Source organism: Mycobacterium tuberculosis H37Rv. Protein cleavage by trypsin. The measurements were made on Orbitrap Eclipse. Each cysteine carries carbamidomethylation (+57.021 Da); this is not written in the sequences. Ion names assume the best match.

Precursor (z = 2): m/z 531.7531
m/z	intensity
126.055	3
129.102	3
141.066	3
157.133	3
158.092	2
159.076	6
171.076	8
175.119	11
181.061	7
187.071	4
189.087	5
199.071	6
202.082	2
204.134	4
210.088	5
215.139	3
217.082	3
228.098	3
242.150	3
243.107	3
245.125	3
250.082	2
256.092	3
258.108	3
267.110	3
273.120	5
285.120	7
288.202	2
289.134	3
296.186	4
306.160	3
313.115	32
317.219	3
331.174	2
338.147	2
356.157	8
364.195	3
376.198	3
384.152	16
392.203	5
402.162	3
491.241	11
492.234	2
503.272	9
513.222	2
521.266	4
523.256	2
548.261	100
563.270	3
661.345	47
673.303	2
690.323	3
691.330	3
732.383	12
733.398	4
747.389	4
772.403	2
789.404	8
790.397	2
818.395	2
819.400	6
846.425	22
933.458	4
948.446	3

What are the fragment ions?
548.261: y(5)
661.345: y(6)
313.115: b(4)-H2O
846.425: y(9)
384.152: b(5)-H2O
732.383: y(7)
175.119: y(1)
491.241: y(4)
789.404: y(8)
199.071: b(2)-H2O
273.120: SGGA internal
189.087: a(2)
933.458: y(10)
402.162: b(5)
243.107: GGQ internal
242.150: GAI internal
217.082: b(2)
306.160: y(2)
256.092: b(3)-H2O
289.134: y(2)-NH3
331.174: y(6)++
158.092: y(1)-NH3
202.082: SGG internal

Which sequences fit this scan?
ESGGAIGGQMR
ID confidence: almost certain

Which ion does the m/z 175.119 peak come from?
Ion y(1) is the peak at m/z 175.119: the last residue (R), charge 1+.

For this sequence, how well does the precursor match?
Theoretical m/z 531.7535; mass error -0.7 ppm.